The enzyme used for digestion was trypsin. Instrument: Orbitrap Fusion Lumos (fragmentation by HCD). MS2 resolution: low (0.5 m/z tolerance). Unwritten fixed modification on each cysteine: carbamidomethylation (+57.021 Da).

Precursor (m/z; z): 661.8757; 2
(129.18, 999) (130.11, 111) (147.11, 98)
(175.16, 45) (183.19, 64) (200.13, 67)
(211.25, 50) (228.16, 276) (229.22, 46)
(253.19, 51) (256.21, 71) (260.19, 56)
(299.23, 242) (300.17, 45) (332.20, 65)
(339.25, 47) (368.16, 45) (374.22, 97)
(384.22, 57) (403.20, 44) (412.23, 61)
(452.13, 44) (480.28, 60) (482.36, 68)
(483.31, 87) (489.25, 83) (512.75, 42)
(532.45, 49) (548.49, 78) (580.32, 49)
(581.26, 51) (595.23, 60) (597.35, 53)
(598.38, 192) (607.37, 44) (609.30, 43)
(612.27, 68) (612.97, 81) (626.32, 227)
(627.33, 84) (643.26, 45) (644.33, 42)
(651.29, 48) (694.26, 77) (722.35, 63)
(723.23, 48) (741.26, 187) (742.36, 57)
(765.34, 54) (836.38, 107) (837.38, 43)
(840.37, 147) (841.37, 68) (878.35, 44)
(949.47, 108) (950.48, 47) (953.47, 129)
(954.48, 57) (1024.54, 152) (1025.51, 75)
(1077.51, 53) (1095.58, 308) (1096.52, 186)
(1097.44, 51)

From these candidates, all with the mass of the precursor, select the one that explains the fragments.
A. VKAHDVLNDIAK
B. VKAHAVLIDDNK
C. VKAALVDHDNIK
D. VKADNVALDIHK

C, VKAALVDHDNIK. Matched b and y ions: 8 for A, 8 for B, 18 for C and 9 for D.

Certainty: high, 99%
Ion assignments: 147.11 y1 +K, 260.19 y2 +I, 374.22 y3 +N, 489.25 y4 +D, 626.32 y5 +H, 741.26 y6 +D, 840.37 y7 +V, 953.47 y8 +L, 1024.54 y9 +A, 512.75 y9++, 1095.58 y10 +A, 228.16 b2 +VK, 299.23 b3 +A, 483.31 b5 +AL, 949.47 b9, 129.18 y1-H2O, 609.30 y5-NH3, 1077.51 y10-H2O, 211.25 b2-NH3, 200.13 a2, 627.33 y5 iso1, 742.36 y6 iso1, 841.37 y7 iso1, 950.48 b9 iso1, 954.48 y8 iso1, 1025.51 y9 iso1, 1096.52 y10 iso1